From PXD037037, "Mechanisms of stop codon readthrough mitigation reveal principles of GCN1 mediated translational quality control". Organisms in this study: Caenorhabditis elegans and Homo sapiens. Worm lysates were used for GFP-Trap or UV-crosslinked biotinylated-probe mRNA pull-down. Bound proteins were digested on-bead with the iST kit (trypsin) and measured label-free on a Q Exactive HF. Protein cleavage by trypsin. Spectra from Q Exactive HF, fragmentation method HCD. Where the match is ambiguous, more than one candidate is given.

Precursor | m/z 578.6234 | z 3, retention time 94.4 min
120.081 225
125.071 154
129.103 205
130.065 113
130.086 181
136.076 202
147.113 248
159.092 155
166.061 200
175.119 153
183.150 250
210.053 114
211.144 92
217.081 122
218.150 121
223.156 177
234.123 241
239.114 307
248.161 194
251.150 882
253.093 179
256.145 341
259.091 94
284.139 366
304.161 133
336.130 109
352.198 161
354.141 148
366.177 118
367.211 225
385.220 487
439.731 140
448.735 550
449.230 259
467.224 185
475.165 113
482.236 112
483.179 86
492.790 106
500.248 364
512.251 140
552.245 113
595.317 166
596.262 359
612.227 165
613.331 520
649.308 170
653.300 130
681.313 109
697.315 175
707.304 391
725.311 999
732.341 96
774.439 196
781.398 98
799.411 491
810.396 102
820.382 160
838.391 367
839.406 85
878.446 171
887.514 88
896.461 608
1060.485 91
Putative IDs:
#1 LHTDEELPWLDHTK (confidence 99%)
PTMs: none; Theoretical neutral mass: 1732.8420 Da; Mass error: +3.6 ppm; Explained intensity: 78%; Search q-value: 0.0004; Source protein: FERM domain-containing protein (tln-1, G5EGK1); Organism: Caenorhabditis elegans
Annotated peaks: 129.103 y1-H2O, 130.086 y1-NH3, 147.113 y1, 159.092 W immonium, 183.150 int(LP-CO), 211.144 int(LP), 217.081 int(TD), 223.156 a2, 239.114 int(HT), 248.161 y2, 251.150 b2, 253.093 int(DH), 256.145 int(PW-CO), 259.091 int(EE), 284.139 int(PW), 336.130 int(HTD-H2O), 352.198 b3, 354.141 int(HTD), 366.177 int(LDH), 367.211 y3-H2O, 385.220 y3, 439.731 y7-H2O(2+), 448.735 y7(2+), 467.224 b4, 475.165 int(TDEE), 482.236 y4-H2O, 500.248 y4, 512.251 int(PWLD), 595.317 y5-H2O, 596.262 b5, 613.331 y5, 649.308 int(PWLDH), 697.315 a6, 707.304 b6-H2O, 725.311 b6, 781.398 y6-H2O, 799.411 y6, 810.396 a7, 820.382 b7-H2O, 838.391 b7, 878.446 y7-H2O, 896.461 y7